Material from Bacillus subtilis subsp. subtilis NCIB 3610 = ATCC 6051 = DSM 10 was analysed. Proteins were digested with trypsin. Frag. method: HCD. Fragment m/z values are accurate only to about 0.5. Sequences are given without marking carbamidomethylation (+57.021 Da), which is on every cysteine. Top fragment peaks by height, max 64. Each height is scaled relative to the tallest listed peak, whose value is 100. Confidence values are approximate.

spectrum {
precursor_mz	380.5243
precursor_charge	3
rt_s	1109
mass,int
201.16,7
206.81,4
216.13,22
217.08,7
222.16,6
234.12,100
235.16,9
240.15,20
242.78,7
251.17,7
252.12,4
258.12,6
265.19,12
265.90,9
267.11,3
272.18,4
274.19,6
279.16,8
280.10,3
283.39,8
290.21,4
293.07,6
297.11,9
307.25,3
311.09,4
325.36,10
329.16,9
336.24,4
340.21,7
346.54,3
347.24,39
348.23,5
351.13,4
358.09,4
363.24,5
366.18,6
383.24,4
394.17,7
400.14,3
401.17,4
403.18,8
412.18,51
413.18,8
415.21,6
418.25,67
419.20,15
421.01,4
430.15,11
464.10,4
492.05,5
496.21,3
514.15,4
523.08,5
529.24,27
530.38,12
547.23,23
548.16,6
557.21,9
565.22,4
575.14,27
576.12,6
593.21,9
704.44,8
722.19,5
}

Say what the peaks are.
y2 +SK: 234.12
y3 +L: 347.24
y4 +A: 418.25
y5 +E: 547.23
b2 +EK: 258.12
b4 +GD: 430.15
b5 +Y: 593.21
b6 +E: 722.19
y2-H2O: 216.13
y3-H2O: 329.16
y5-H2O: 529.24
y5-H2O^2: 265.19
b2-H2O: 240.15
b4-H2O: 412.18
b5^2 or b3-H2O: 297.11
y4 iso1: 419.20
y5-H2O iso1: 530.38
y5 iso1: 548.16

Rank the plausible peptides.
1) EKGDYEALSK (99%)

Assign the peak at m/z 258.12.
The identity of the m/z 258.12 peak is b2: the first 2 residues (EK), charge 1+.

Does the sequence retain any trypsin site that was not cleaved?
1, after K2.

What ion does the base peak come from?
Peak m/z 234.12 -> y2: the last 2 residues (SK), charge 1+.

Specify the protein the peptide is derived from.
Small ribosomal subunit protein uS14A (rpsN2, O31587), residues 29 to 38.